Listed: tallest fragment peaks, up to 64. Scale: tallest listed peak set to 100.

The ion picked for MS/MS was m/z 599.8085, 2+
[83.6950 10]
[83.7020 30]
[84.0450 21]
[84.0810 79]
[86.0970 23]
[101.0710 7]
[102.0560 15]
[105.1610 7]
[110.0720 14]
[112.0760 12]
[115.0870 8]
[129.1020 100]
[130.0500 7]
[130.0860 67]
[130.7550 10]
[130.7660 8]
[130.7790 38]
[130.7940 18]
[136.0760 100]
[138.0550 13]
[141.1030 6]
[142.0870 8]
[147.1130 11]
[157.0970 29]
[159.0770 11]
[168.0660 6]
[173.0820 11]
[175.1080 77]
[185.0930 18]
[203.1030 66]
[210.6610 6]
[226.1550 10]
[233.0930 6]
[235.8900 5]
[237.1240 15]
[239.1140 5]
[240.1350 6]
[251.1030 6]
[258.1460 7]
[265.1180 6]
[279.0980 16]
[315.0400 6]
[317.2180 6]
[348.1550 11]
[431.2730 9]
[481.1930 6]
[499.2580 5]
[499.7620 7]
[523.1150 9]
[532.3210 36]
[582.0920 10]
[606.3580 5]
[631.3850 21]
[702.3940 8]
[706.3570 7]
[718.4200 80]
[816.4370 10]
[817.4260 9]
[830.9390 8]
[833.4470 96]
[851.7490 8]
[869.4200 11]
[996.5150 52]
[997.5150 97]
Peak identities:
- y1 +K, 147.1130
- y3 +RQ, 431.2730
- y4 +T, 532.3210
- y5 +V, 631.3850
- y6 +S, 718.4200
- y7 +D, 833.4470
- y8 +Y, 996.5150
- b2 +TT, 203.1030
- b4 +YD, 481.1930
- y1-H2O, 129.1020
- y1-NH3, 130.0860
- y2-NH3, 258.1460
- b2-H2O, 185.0930
- b3-H2O, 348.1550
- a2, 175.1080
- internal-TY-CO, 237.1240
- internal-YD-CO, 251.1030
- internal-TY, 265.1180
- internal-YD, 279.0980
- immonium Q-NH3, 84.0450
- immonium K-NH3, 84.0810
- immonium Q, 101.0710
- immonium Y, 136.0760
Best match: TTYDSVTRQK
How sure: 0.99
Chemical formula: C50H83N15O19
Monoisotopic mass: 1197.5990 Da
Error: +2.9 ppm
Explained intensity: 63%
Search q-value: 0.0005
Source protein: Major histocompatibility complex class I-related protein 1 (MR1, Q95460)
Position in protein: 56-65
Protein's organism: Homo sapiens
Precursor neutral mass: 1197.602 Da

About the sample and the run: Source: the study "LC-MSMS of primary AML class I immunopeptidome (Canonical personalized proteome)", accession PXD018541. The specimen is from Homo sapiens. Measurement was carried out with no protease digestion. The peptides were measured on Q Exactive HF.